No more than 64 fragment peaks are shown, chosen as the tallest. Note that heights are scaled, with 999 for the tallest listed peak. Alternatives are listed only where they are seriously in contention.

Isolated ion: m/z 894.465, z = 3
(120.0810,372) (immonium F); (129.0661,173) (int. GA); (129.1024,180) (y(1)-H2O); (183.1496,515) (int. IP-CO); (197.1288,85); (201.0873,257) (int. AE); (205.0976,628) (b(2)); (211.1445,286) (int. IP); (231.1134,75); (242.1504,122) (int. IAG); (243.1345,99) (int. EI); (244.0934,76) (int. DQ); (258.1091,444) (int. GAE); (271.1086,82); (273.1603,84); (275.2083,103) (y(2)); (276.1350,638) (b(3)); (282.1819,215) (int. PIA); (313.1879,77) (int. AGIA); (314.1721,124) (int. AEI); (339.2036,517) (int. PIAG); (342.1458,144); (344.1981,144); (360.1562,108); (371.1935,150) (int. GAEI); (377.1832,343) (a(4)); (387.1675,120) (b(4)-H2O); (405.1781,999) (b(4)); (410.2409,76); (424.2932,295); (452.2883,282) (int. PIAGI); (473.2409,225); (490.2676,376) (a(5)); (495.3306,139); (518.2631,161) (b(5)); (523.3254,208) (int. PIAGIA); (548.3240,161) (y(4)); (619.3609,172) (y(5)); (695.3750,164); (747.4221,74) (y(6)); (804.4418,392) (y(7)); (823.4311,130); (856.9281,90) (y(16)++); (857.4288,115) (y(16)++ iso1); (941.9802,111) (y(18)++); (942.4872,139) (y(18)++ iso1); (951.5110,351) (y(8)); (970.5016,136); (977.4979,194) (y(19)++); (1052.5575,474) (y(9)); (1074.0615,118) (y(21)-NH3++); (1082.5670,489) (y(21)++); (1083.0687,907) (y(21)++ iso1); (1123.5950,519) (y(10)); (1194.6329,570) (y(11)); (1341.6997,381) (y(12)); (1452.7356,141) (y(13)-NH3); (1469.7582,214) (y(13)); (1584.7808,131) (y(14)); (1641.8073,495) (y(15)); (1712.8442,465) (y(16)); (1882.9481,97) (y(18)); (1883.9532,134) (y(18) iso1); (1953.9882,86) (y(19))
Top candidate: FGAEIPIAGIAGDQFAATFGQAC[Carbamidomethyl]LKK (prob. 99%)
PTMs: carbamidomethylation on C23 | Monoisotopic mass: 2680.3683 Da | Share of listed intensity explained: 88% | Order not fixed by the main ion series: F1-G2, P6-I7, G9-I10, C23-L24

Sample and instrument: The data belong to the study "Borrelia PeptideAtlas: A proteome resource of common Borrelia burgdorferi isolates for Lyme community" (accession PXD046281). Species sampled: Borreliella burgdorferi. Sample details: run type: fraction series; strain: B31-5A4; extract: total proteome, high pH reversed-phase fractionation; fraction: fraction 13.